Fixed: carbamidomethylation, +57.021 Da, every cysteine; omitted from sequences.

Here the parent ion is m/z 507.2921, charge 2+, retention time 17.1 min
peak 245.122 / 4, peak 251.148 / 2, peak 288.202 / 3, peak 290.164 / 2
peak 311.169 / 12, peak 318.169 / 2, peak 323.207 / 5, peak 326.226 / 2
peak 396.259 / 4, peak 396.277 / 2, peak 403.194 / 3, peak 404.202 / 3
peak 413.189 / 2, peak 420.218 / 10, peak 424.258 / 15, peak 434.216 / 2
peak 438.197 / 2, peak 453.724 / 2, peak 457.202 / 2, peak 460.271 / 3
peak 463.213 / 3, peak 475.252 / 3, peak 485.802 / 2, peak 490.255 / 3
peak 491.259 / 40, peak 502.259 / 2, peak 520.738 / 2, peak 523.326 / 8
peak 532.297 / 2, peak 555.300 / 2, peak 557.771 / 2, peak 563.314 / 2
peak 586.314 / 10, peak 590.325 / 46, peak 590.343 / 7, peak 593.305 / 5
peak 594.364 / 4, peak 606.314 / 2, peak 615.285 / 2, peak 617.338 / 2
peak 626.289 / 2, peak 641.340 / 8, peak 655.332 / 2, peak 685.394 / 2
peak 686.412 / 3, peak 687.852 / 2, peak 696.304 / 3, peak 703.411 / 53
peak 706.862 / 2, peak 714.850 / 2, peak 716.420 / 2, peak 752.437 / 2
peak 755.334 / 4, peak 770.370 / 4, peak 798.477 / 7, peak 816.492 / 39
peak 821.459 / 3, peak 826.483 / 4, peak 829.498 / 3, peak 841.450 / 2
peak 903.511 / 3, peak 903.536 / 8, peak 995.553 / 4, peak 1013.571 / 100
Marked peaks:
- p, 1013.57
- y7, 703.41
- y6, 590.33
- y5, 491.26
- y8, 816.49
- b4, 424.26
- b3, 311.17
- y4, 420.22
- b5, 523.33
- y8-H2O, 798.48
- a4, 396.26
- y2-NH3, 245.12
- b6, 594.36
- b9-H2O, 821.46
- y4-NH3, 403.19
- b8, 752.44
- y7-H2O, 685.39
Peptide candidates:
1) QS[Dehydrated]IIVAASSR, 75%

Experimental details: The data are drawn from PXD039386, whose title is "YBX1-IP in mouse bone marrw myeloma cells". Sample origin: Mus musculus. Proteins interacting with YBX1 were immunoprecipitated from total lysate of mouse bone marrow myeloma cells using a YBX1 antibody and identified by mass spectrometry. Sample details: material: bone marrow myeloma cells; treatment: immunoprecipitation with anti-YBX1 antibody; extract: YBX1 immunoprecipitate, in-gel trypsin digest. Proteolysis was carried out with trypsin. Fragmentation by CID; spectra measured on Q Exactive HF.